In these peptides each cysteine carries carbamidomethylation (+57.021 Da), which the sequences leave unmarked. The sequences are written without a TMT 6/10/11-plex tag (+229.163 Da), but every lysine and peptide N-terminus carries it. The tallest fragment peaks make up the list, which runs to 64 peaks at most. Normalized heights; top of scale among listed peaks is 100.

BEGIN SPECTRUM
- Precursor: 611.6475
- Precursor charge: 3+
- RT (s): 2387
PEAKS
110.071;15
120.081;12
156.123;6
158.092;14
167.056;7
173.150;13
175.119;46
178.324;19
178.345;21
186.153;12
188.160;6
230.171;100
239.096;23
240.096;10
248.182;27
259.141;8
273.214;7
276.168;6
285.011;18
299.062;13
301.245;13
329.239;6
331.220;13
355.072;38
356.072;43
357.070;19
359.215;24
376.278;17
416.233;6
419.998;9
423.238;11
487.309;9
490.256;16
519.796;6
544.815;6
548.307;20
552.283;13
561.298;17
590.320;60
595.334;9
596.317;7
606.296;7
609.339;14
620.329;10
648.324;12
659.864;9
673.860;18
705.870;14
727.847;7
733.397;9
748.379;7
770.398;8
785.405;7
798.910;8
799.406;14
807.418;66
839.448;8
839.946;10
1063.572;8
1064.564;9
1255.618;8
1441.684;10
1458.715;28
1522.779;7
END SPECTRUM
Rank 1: EMASM[+15.9949]KEEFTR (high, 99%)
Molecular formula: C72[13C]8H131N17[15N]2O25S2 | Backbone bonds with an ion: 9 of 10 | Species: Homo sapiens | Precursor neutral mass: 1831.921 Da
Labelled peaks:
mz,ion
120.08,immonium F
158.09,y1-NH3
175.12,y1
230.17,intact tag
259.14,y2-NH3
276.17,y2
331.22,a1
359.22,b1
423.24,y3
490.26,b2
519.80,y6++
552.28,y4
561.30,b3
590.32,precursor-CH4SO+++
620.33,a4
648.32,b4
1255.62,y8-NH3

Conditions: The sample was prepared from Homo sapiens. The study screens proteins in lower extremity arteries from patients with type 2 diabetes and from non-diabetic controls to find therapeutic targets for diabetic vascular complications. Three diabetic and three control artery samples, obtained at amputation, were labelled with a 6-plex TMT and measured together in repeated injections. Sample details: material: lower extremity artery. The digestion used trypsin. Acquisition: HCD on TripleTOF 5600.